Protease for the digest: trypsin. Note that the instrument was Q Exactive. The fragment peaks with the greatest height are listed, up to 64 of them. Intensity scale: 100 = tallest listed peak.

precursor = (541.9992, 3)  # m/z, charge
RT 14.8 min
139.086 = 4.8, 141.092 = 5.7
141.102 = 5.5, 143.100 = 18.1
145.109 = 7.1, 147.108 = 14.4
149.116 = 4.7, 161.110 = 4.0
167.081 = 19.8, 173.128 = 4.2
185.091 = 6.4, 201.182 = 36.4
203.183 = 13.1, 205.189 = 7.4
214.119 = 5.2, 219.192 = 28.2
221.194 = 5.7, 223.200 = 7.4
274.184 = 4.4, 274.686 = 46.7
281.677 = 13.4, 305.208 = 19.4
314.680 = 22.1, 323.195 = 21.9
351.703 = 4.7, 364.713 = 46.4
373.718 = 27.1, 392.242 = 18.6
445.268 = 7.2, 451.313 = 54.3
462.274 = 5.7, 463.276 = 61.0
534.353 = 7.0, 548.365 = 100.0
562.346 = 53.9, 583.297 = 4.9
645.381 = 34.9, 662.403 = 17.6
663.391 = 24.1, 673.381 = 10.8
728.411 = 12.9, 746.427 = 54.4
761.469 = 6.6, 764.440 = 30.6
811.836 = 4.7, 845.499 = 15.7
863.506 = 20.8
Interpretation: (+304.21)-SAVTTVVNPK(+304.21) - firm, 99%
Mods: an iTRAQ 8-plex tag on the N-terminus and an iTRAQ 8-plex tag on K10
Elemental formula: C58[13C]14H126N18[15N]2O21
Mass error: -3.6 ppm
Intensity explained: 63%
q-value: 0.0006
Neutral mass: 1622.976 Da
Residues the ladder does not order: none
Peak assignments:
274.686  y2²⁺
305.208  tag ion
323.195  y3-NH3²⁺
392.242  b1
445.268  b2-H2O
451.313  y1
463.276  b2
534.353  a3
548.365  y2
562.346  b3
645.381  b4-H2O
662.403  y3
663.391  b4
746.427  b5-H2O
761.469  y4
764.440  b5
845.499  b6-H2O
863.506  b6